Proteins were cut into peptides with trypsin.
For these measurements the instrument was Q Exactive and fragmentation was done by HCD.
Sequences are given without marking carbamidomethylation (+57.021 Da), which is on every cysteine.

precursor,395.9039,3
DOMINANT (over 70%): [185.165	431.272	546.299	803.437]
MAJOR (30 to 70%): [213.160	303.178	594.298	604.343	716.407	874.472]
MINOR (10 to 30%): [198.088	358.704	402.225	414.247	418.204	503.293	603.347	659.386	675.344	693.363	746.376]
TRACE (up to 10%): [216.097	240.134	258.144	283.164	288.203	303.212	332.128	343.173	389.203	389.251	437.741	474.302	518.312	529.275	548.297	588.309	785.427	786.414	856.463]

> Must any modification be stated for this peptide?
No, there is none to report.

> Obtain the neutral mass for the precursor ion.
1184.690 Da [(m/z − 1.00728) × 3].

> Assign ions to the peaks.
303.21 -> y2, 431.27 -> y4, 546.30 -> y5, 659.39 -> y6, 716.41 -> y7, 358.70 -> y7++, 803.44 -> y8, 402.23 -> y8++, 874.47 -> y9, 437.74 -> y9++, 213.16 -> b2, 414.25 -> y4-NH3, 529.28 -> y5-NH3, 785.43 -> y8-H2O, 786.41 -> y8-NH3, 856.46 -> y9-H2O, 185.17 -> a2, 198.09 -> int ASG-H2O, 216.10 -> int ASG, 240.13 -> int VAS-H2O, 258.14 -> int VAS

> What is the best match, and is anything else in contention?
VIVASGLDGARK
P(correct): 0.99
Other contenders: -

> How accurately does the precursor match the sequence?
Referenced to the computed m/z of 395.9032, the error is +1.8 ppm.

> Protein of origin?
3-oxo-5-alpha-steroid 4-dehydrogenase (LMXM_25_1770, E9AXQ9), residues 3 to 14.

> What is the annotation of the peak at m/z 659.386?
The ion at m/z 659.386 is y6, corresponding to the last 6 residues (LDGARK), charge 1+.

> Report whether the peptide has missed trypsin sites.
The peptide has 1, after R11.